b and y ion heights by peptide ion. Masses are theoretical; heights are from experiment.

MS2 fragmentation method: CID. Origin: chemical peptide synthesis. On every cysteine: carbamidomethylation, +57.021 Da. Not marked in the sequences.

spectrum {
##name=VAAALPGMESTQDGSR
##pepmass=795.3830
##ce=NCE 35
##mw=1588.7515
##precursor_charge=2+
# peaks
picco 242.150 int. 1 = b3; picco 262.151 int. 1 = y2; picco 313.187 int. 3 = b4; picco 319.172 int. 1 = y3; picco 426.271 int. 19 = b5;
picco 434.199 int. 1 = y4; picco 440.194 int. 1 = y8^2+; picco 505.714 int. 1 = y9^2+; picco 523.324 int. 1 = b6; picco 534.225 int. 1 = y10^2+;
picco 562.258 int. 2 = y5; picco 580.345 int. 1 = b7; picco 582.751 int. 15 = y11^2+; picco 639.293 int. 8 = y12^2+; picco 663.306 int. 2 = y6;
picco 674.812 int. 2 = y13^2+; picco 710.330 int. 3 = y14^2+; picco 711.386 int. 4 = b8; picco 745.849 int. 1 = y15^2+; picco 750.338 int. 5 = y7;
picco 840.428 int. 3 = b9; picco 879.380 int. 5 = y8; picco 927.460 int. 1 = b10; picco 1010.421 int. 2 = y9; picco 1028.508 int. 1 = b11;
picco 1067.442 int. 4 = y10; picco 1156.567 int. 2 = b12; picco 1164.495 int. 100 = y11; picco 1271.594 int. 1 = b13; picco 1277.579 int. 5 = y12;
picco 1328.615 int. 1 = b14; picco 1348.616 int. 1 = y13; picco 1415.647 int. 1 = b15; picco 1419.653 int. 1 = y14
}

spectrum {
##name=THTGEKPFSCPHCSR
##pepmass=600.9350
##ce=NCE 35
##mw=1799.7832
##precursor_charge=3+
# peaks
picco 175.119 int. 1 = y1; picco 199.095 int. 1 = b4^2+; picco 239.114 int. 21 = b2; picco 262.151 int. 1 = y2; picco 280.124 int. 1 = y4^2+;
picco 327.664 int. 1 = b6^2+; picco 328.650 int. 6 = y5^2+; picco 340.162 int. 4 = b3; picco 376.190 int. 1 = b7^2+; picco 397.183 int. 1 = b4;
picco 408.666 int. 2 = y6^2+; picco 422.182 int. 3 = y3; picco 449.725 int. 1 = b8^2+; picco 452.182 int. 2 = y7^2+; picco 493.241 int. 1 = b9^2+;
picco 525.716 int. 1 = y8^2+; picco 526.226 int. 2 = b5; picco 559.241 int. 4 = y4; picco 573.256 int. 6 = b10^2+; picco 574.242 int. 16 = y9^2+;
picco 638.290 int. 7 = y10^2+; picco 654.321 int. 1 = b6; picco 656.293 int. 16 = y5; picco 702.811 int. 1 = y11^2+; picco 731.322 int. 50 = y12^2+;
picco 751.373 int. 1 = b7; picco 781.846 int. 100 = y13^2+; picco 813.843 int. 1 = b14^2+; picco 816.324 int. 3 = y6; picco 850.375 int. 1 = y14^2+;
picco 898.442 int. 1 = b8; picco 903.356 int. 2 = y7; picco 985.474 int. 1 = b9; picco 1050.424 int. 1 = y8; picco 1145.504 int. 1 = b10;
picco 1147.477 int. 7 = y9; picco 1242.557 int. 1 = b11; picco 1275.572 int. 1 = y10
}

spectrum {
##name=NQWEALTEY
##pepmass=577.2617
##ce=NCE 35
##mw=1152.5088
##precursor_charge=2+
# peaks
picco 182.081 int. 29 = y1; picco 243.109 int. 5 = b2; picco 311.124 int. 6 = y2; picco 412.171 int. 64 = y3; picco 429.188 int. 4 = b3;
picco 525.255 int. 12 = y4; picco 558.231 int. 12 = b4; picco 596.293 int. 8 = y5; picco 629.268 int. 15 = b5; picco 725.335 int. 8 = y6;
picco 742.352 int. 100 = b6; picco 843.400 int. 14 = b7; picco 911.415 int. 2 = y7; picco 972.442 int. 55 = b8; picco 1039.473 int. 1 = y8
}